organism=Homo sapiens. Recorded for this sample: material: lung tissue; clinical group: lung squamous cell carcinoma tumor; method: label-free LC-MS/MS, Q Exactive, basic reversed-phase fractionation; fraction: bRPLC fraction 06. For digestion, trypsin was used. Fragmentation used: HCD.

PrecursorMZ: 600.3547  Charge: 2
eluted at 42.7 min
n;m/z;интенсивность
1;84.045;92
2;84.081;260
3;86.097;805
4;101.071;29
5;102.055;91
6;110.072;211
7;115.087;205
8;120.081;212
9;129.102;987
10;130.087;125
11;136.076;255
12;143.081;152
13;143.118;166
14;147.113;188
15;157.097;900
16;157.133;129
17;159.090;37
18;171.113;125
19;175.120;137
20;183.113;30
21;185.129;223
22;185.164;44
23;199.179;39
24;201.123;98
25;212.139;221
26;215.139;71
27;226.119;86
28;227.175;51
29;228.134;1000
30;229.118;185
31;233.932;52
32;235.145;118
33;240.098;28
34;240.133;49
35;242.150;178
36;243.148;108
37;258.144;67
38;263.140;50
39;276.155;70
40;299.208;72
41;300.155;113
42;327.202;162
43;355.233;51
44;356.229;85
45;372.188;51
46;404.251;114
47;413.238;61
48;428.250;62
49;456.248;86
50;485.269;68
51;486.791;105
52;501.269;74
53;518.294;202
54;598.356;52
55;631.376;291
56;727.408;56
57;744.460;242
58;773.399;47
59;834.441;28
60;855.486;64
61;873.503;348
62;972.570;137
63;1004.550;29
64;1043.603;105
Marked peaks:
84.05  imm. E-H2O
84.08  imm. K-NH3
86.10  imm. L/I
102.06  imm. E
129.10  a1
130.09  y1-NH3
143.12  int(AV-CO)
147.11  y1
157.10  b1
171.11  int(AV)
199.18  int(IL-CO)
201.12  int(VE-CO)
227.18  int(IL)
228.13  b2
229.12  int(VE)
258.14  y2-H2O
276.16  y2
299.21  a3
300.16  int(AVE)
327.20  b3
356.23  int(LNK)
372.19  int(NKE)
404.25  y3
413.24  int(AVEI)
428.25  y7-H2O²⁺
456.25  b4
485.27  int(LNKE)
486.79  y8²⁺
501.27  y4-NH3
518.29  y4
631.38  y5
744.46  y6
855.49  y7-H2O
873.50  y7
972.57  y8
1043.60  y9
Assignment: [Carbamyl]-LAVEILNKEK, almost certain
Mods: carbamylation on the N-terminus
Error: +2.3 ppm
Explained intensity: 73%
Bonds covered: 9 of 9
Protein's organism: Homo sapiens